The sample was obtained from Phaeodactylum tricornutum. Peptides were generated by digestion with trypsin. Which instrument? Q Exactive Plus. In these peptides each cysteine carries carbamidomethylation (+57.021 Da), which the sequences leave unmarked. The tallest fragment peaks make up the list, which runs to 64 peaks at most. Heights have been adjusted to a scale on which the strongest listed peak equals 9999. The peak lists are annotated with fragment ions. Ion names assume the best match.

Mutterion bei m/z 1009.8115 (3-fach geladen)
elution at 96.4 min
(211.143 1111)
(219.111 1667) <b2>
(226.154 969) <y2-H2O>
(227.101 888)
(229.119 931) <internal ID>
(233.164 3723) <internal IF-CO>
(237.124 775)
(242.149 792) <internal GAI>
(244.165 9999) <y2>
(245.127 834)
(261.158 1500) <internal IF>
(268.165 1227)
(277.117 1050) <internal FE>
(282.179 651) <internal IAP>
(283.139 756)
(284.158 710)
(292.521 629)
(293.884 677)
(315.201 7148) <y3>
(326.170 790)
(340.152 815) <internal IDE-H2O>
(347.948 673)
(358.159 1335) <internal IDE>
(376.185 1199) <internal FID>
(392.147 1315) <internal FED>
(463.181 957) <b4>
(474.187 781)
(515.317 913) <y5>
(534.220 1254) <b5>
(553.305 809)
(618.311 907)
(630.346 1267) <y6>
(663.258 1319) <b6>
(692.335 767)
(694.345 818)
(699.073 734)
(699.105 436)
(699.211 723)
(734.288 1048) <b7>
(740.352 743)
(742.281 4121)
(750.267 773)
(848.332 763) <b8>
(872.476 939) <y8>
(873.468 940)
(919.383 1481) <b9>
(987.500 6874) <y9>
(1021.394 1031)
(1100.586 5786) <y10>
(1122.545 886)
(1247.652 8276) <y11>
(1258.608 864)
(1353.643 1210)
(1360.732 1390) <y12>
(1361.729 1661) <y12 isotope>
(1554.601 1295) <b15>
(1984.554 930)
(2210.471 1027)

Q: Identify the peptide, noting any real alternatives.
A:
- AFEDAEANADDYNGAIIFIDEIDSIAPK (confidence 0.99)

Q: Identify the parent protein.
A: Cell division cycle protein 48 (sCdc48, B7G1T3), residues 416 to 443.

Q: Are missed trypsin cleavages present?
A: No site was missed.